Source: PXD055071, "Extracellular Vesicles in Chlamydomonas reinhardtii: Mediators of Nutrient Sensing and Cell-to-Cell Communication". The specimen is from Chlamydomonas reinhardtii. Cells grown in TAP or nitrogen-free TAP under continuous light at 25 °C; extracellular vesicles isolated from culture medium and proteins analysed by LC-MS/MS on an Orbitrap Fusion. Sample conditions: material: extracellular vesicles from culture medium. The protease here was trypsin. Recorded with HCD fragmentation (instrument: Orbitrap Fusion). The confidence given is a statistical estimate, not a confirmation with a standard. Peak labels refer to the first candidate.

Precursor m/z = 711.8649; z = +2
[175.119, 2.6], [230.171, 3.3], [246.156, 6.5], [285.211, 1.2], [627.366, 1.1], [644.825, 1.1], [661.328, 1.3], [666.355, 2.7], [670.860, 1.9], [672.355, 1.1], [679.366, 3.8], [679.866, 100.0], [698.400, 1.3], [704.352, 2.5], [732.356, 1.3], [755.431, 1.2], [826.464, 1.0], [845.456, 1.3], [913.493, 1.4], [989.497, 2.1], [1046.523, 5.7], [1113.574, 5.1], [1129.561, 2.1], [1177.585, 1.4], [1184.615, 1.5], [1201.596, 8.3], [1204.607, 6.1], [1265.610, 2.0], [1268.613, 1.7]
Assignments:
175.119	y1 +R
246.156	y2 +A
661.328	y7
732.356	y8 +A
845.456	y9 +L
989.497	y11 +GS
1046.523	y12 +G
1177.585	b11
627.366	b5-CH4SO
698.400	b6-CH4SO
826.464	b8-CH4SO
913.493	b9-CH4SO
1113.574	b11-CH4SO
1184.615	b12-CH4SO
679.866	p-CH4SO++
230.171	tag ion
Top candidate: [TMT6plex]-M[Oxidation]GGSLAGASAEAR, probability 90%
Mods: a TMT 6/10/11-plex tag on the N-terminus and oxidation on M1
Calculated mass: 1421.7136 Da
Mass error: +1.2 ppm
Intensity explained: 79%
Backbone bonds with an ion: 7 of 12
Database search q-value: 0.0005
Organism: Chlamydomonas reinhardtii
Stretches of unproven order: G3-S4, G7-E11